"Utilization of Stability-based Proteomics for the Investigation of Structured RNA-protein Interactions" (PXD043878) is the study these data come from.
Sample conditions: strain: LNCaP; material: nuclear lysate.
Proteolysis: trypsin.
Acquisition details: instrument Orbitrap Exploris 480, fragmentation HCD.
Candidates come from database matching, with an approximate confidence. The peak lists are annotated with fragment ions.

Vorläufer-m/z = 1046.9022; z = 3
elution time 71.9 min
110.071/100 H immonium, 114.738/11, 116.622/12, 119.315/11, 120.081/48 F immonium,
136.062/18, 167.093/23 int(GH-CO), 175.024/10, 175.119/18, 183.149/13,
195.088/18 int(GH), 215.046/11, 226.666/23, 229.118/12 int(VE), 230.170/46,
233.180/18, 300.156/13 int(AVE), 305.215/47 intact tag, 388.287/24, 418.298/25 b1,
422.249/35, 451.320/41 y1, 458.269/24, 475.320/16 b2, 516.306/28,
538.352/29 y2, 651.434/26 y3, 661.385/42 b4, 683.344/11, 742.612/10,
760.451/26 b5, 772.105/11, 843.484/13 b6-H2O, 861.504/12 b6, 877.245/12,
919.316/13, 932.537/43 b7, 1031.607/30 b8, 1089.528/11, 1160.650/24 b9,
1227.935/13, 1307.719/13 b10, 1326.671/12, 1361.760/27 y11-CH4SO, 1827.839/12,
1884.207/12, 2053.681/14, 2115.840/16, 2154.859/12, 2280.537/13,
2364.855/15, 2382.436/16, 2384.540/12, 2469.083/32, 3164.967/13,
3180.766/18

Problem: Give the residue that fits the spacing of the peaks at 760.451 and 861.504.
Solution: The match is threonine (T): gap 101.053, residue mass 101.048.

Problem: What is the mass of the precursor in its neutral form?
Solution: 3137.685 Da, calculated as (m/z − 1.00728) × 3.

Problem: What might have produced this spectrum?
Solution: [+304.2071]-LGADVTAVEFLGHVGGVGIDM[+15.9949]EISK[+304.2071]
Chance of being right: 0.99
Also possible: none found

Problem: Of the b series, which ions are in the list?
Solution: b1, b2, b4, b5, b6, b7, b8, b9 and b10.